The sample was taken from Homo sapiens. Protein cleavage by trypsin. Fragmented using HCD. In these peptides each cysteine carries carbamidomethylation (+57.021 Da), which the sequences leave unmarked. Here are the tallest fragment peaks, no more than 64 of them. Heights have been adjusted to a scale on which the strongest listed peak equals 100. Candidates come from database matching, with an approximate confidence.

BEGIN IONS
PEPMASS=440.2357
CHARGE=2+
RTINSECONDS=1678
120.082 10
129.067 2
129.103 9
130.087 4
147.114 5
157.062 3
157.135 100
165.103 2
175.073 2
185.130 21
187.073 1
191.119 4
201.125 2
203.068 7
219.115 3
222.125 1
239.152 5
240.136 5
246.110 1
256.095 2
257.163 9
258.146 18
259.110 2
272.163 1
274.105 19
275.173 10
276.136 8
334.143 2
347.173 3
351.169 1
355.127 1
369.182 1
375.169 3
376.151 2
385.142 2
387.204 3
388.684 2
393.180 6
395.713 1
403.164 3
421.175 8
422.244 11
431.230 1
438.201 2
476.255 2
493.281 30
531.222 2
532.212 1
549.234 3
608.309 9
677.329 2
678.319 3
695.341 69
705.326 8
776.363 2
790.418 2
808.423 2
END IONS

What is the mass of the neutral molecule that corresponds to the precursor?
Taking the proton mass 1.00728 off the m/z and then multiplying by 2 gives 878.457 Da.

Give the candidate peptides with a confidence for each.
ALSDAFQK
P(correct): 0.99
Not ruled out: none in contention

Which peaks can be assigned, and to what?
120.082 [F immonium], 129.103 [y1-H2O], 130.087 [y1-NH3], 147.114 [y1], 157.135 [a2], 175.073 [int. SD-CO], 185.130 [b2], 187.073 [int. DA], 191.119 [int. AF-CO], 201.125 [int. LS], 203.068 [int. SD], 219.115 [int. AF], 256.095 [int. SDA-H2O], 257.163 [y2-H2O], 258.146 [y2-NH3], 272.163 [b3], 274.105 [int. SDA], 275.173 [y2], 276.136 [int. FQ], 334.143 [int. DAF], 347.173 [int. AFQ], 369.182 [b4-H2O], 395.713 [y7-H2O^2+], 421.175 [int. SDAF], 422.244 [y3], 431.230 [p-H2O^2+], 476.255 [y4-NH3], 493.281 [y4], 608.309 [y5], 677.329 [y6-H2O], 678.319 [y6-NH3], 695.341 [y6], 790.418 [y7-H2O], 808.423 [y7]

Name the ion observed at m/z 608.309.
At m/z 608.309 the ion is y5, which denotes the last 5 residues (DAFQK), charge 1+.

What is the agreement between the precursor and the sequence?
The theoretical value, m/z 440.2322, yields a relative error of +8.0 ppm.